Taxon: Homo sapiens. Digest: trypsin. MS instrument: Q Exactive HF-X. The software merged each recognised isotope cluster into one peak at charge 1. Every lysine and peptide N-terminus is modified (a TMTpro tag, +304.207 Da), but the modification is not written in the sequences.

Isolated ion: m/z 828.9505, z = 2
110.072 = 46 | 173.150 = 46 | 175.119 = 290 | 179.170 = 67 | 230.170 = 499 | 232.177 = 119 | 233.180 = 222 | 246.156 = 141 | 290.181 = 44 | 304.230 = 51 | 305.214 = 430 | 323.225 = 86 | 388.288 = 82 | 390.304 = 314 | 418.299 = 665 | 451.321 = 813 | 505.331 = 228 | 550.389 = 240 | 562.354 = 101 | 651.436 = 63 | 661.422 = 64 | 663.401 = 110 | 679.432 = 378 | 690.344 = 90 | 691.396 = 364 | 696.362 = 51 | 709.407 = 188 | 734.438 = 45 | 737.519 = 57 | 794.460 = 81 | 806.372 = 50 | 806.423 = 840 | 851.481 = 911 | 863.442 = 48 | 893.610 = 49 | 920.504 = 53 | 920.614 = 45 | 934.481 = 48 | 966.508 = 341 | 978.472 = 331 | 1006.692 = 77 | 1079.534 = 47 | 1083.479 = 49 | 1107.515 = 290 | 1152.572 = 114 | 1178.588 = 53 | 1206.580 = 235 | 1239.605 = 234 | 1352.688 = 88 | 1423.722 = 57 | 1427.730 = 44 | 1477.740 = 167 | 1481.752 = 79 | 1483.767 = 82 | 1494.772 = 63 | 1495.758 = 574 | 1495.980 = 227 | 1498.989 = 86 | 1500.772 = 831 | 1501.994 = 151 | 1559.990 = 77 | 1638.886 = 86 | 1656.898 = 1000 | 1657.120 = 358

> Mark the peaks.
451.321 (y1+ +K), 550.389 (y2+ +V), 679.432 (y3+ +E), 794.460 (y4+ +D), 851.481 (y5+ +G), 966.508 (y6+ +N(+0.98)), 1152.572 (y8+ +GE), 1239.605 (y9+ +S), 418.299 (b1+ +L), 505.331 (b2+ +S), 562.354 (b3+ +G), 691.396 (b4+ +E), 806.423 (b5+ +N(+0.98)), 863.442 (b6+ +G), 978.472 (b7+ +D), 1107.515 (b8+ +E), 1206.580 (b9+ +V), 661.422 (y3-H2O+), 390.304 (a1+), 663.401 (a4+), 1178.588 (a9+), 1656.898 (parent+), 305.214 (intact tag)

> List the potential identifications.
LSGEN(+0.98)GDEVK [0.99]